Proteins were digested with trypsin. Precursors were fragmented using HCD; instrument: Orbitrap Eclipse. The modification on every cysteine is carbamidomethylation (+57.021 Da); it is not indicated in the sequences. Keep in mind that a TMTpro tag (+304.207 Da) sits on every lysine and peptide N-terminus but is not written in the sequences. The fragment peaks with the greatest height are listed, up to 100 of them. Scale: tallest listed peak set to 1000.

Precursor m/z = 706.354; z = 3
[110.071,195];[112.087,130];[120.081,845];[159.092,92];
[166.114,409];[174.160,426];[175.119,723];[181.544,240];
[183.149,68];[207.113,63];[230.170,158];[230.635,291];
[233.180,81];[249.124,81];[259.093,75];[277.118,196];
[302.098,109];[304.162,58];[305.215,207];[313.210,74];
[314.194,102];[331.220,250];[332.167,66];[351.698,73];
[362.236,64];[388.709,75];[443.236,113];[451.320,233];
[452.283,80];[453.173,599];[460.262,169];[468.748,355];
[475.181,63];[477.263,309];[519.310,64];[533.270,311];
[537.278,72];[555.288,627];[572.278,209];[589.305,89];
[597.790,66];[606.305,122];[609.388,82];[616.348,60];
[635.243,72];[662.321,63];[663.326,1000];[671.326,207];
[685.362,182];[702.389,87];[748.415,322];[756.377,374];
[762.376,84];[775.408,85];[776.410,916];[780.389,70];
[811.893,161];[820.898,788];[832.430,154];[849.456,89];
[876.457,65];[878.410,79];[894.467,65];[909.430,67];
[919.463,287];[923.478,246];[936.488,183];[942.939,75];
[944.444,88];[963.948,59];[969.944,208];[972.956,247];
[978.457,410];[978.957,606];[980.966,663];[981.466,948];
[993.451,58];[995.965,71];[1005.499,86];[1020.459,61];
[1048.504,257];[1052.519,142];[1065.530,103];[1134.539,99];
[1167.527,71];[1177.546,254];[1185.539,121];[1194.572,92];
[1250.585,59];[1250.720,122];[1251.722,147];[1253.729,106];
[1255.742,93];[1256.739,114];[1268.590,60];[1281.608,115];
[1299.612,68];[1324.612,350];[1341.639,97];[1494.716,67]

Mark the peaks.
112.087 is immonium R-17 | 120.081 is immonium F | 166.114 is y2^2 | 175.119 is y1 | 230.635 is y3^2 | 249.124 is FE-28 internal | 259.093 is EE internal | 277.118 is FE internal | 302.098 is DEG internal | 305.215 is whole tag | 313.210 is y2-18 | 314.194 is y2-17 | 331.220 is y2 | 351.698 is y5^2 | 362.236 is b1 | 443.236 is y3-17 | 460.262 is y3 | 468.748 is y7^2 | 477.263 is b2 | 533.270 is y8^2 | 572.278 is y4-17 | 589.305 is y4 | 597.790 is y9^2 | 606.305 is b3 | 662.321 is y10-18^2 | 663.326 is b4 | 671.326 is y10^2 | 685.362 is y5-17 | 702.389 is y5 | 748.415 is a5 | 756.377 is y12^2 | 776.410 is b5 | 811.893 is y13-18^2 | 820.898 is y13^2 | 832.430 is y6-17 | 849.456 is y6 | 878.410 is y14^2 | 919.463 is y7-17 | 923.478 is b6 | 936.488 is y7 | 1048.504 is y8-17 | 1052.519 is b7 | 1065.530 is y8 | 1177.546 is y9-17 | 1194.572 is y9 | 1250.585 is b9-18 | 1268.590 is b9 | 1324.612 is y10-17 | 1341.639 is y10 | 1494.716 is y12-17

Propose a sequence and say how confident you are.
1) GDEGIFEESFIEERR	0.99

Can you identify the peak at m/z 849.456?
The m/z 849.456 peak is y6, meaning the last 6 residues (FIEERR), charge 1+.

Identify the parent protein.
Sorting nexin-12 (Snx12, O70493), residues 105 to 119.